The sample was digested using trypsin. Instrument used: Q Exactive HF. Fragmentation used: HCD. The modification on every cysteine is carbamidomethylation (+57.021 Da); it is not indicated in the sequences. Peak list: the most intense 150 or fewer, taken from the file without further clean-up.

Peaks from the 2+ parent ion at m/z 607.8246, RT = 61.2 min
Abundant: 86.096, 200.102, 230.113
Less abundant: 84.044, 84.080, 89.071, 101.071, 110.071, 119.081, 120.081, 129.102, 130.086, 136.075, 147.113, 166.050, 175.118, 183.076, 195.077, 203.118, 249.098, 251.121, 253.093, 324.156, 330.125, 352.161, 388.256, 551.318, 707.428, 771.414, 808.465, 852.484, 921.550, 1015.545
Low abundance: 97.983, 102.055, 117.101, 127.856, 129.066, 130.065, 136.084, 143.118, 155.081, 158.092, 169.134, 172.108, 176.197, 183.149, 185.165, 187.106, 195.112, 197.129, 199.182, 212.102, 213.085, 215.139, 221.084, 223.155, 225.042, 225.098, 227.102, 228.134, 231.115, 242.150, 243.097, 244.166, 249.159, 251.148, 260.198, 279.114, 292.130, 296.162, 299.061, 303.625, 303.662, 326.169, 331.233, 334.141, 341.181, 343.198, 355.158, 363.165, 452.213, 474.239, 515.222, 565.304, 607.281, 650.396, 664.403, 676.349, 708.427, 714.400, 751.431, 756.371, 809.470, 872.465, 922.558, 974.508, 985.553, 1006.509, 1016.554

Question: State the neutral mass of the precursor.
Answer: It comes to 1213.635 Da, via (m/z − 1.00728) × 2.

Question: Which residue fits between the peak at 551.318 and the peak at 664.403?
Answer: Observed difference: 113.085. Matching residue: leucine or isoleucine (L/I). Residue mass: 113.084.

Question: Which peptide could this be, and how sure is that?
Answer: AQYTSIYGALK (0.99)

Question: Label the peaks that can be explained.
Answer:
* 84.044 = imm Q-17
* 84.080 = imm K-17
* 86.096 = imm L/I
* 101.071 = imm Q
* 129.102 = y1-18
* 130.086 = y1-17
* 136.075 = imm Y
* 147.113 = y1
* 172.108 = a2
* 183.076 = b2-17
* 200.102 = b2
* 242.150 = internal GAL
* 260.198 = y2
* 292.130 = internal YGA
* 331.233 = y3
* 363.165 = b3
* 388.256 = y4
* 551.318 = y5
* 664.403 = y6
* 751.431 = y7
* 852.484 = y8
* 1015.545 = y9
* 1016.554 = y9 iso1

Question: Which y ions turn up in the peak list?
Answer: y1, y2, y3, y4, y5, y6, y7, y8 and y9.

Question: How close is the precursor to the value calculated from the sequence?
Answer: Against the calculated m/z of 607.8244, the error is +0.3 ppm.

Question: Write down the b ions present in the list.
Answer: b2 and b3.